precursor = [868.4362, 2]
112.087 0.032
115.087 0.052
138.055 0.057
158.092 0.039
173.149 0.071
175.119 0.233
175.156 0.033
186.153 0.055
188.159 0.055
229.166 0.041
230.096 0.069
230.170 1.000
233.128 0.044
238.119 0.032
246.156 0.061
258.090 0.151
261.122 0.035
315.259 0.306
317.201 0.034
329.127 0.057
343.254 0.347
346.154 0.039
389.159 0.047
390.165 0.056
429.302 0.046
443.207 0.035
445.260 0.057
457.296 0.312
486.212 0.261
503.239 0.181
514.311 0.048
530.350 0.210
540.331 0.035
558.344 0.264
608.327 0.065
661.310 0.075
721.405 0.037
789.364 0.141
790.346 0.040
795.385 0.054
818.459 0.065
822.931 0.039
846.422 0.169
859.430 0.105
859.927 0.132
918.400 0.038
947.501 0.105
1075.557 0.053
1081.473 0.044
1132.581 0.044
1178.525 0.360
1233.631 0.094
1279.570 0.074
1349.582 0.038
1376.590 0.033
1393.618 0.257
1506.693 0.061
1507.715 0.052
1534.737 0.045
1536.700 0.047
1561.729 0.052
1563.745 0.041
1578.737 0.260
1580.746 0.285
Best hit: (+229.16)-INTPYEQGTPC(+57.02)AR
Certainty: firm, 99%
Calculated monoisotopic mass: 1734.8562 Da | Mass error: +0.9 ppm | Share of listed intensity explained: 74% | Backbone bonds with an ion: 11 of 12
Marked peaks:
imm. R-NH3	112.087
y1-NH3	158.092
y1	175.119
internal-PC(+57.02)-CO	230.096
cleaved tag	230.170
internal-PY-CO	233.128
y2	246.156
internal-PC(+57.02)	258.090
internal-PY	261.122
a1	315.259
internal-PC(+57.02)A	329.127
b1	343.254
y3-NH3	389.159
internal-PYE	390.165
a2	429.302
b2	457.296
y4-NH3	486.212
y4	503.239
a3	530.350
b3-H2O	540.331
b3	558.344
y6	661.310
y7	789.364
b5	818.459
p-H2O^2	859.430
p-NH3^2	859.927
y8	918.400
b6	947.501
b7	1075.557
y9	1081.473
b8	1132.581
y10	1178.525
b9	1233.631
y11	1279.570
y12-NH3	1376.590
y12	1393.618

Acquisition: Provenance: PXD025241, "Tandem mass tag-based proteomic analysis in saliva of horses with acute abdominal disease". The biological material was derived from Equus caballus. Recorded for this sample: material: saliva; mixed conditions: acute abdominal disease and healthy horses with pooled internal standard. For digestion, trypsin was used. Measured on Q Exactive Plus.